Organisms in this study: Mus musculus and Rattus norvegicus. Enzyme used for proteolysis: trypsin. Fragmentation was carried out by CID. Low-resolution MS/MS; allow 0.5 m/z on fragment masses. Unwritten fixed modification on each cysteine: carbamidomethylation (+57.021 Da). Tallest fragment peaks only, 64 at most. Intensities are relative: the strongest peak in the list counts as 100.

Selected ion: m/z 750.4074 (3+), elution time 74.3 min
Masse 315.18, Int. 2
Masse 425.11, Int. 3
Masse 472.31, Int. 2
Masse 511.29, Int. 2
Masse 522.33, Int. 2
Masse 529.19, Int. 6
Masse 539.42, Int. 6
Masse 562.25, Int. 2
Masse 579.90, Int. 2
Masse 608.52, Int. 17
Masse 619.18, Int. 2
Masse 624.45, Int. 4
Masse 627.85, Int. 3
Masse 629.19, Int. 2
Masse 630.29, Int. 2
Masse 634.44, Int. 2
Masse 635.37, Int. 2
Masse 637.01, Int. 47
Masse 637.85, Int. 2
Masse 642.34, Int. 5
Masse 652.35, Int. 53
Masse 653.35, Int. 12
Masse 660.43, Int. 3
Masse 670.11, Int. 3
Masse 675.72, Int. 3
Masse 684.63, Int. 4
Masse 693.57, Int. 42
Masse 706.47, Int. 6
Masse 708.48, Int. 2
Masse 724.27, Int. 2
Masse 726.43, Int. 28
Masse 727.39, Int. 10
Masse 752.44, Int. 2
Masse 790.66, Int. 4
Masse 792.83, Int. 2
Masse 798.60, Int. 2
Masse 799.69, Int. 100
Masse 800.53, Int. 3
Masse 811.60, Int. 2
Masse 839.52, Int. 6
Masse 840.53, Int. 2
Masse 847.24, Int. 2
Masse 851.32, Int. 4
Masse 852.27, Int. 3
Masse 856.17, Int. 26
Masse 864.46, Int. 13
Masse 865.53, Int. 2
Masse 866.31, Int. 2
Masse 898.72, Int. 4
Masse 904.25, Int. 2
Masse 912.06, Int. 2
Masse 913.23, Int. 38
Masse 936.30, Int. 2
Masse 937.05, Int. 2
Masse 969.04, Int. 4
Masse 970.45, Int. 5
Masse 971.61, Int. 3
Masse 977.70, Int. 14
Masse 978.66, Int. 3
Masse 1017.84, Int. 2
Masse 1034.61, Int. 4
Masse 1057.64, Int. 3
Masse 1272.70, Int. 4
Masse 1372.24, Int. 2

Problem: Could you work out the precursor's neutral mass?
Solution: That works out to 2248.200 Da: (m/z − 1.00728) × 3.

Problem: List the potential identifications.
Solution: [Gln->pyro-Glu]-QLAENLVIIGGTSMLPGFLHR
Reliability: very high, 99%

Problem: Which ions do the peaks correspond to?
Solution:
y6 726.43
y7 839.52
y8 970.45
y9 1057.64
y11++ 608.52
y12 1272.70
y12++ 637.01
y13++ 693.57
y15++ 799.69
y16++ 856.17
b6 652.35
b8 864.46
b10 1034.61
y12-H2O++ 627.85
b6-NH3 635.37
a5 511.29
y17++ or b18++ 913.23
y18++ or b9 977.70
b6 iso1 653.35
y6 iso1 727.39
y7 iso1 840.53
b8 iso1 865.53
y8 iso1 971.61

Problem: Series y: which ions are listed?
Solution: y6, y7, y8, y9, y11, y12, y13, y15 and y16.

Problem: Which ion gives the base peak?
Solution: m/z 799.69 is y15++: the last 15 residues (VIIGGTSMLPGFLHR), charge 2+.

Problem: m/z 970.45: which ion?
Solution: The ion y8 gives the peak at m/z 970.45; it corresponds to the last 8 residues (MLPGFLHR), charge 1+.

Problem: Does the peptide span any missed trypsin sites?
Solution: Zero missed sites.